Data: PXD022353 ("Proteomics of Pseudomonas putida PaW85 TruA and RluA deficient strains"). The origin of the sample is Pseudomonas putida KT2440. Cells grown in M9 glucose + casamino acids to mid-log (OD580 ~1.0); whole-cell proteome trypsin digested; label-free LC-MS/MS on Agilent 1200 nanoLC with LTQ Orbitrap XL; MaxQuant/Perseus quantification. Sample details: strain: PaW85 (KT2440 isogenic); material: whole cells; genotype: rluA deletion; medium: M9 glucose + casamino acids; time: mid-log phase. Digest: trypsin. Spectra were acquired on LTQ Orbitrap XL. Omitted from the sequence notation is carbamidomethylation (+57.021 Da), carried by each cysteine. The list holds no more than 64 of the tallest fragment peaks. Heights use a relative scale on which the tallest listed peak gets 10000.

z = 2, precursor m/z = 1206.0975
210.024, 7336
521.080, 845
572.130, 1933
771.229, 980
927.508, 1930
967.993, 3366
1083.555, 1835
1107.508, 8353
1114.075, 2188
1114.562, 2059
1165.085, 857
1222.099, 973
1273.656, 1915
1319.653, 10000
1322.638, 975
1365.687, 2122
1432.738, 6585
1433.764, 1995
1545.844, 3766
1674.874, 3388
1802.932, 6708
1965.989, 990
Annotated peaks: {"y10": 1107.508, "y12": 1319.653, "y13": 1432.738, "y14": 1545.844, "y15": 1674.874, "y17": 1802.932, "y18": 1965.989}
Top hit: AAMTAYGAELILVTKEEGMEGAR (high, 90%)
Mods: none
Molecular formula: C103H171N27O35S2
Calculated monoisotopic mass: 2410.1872 Da
Matched intensity: 56%
Backbone bonds with an ion: 7 of 22
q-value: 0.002
Source protein: Cysteine synthase (cysM, Q88MC0)
Position in protein: 105-127
Organism: Pseudomonas putida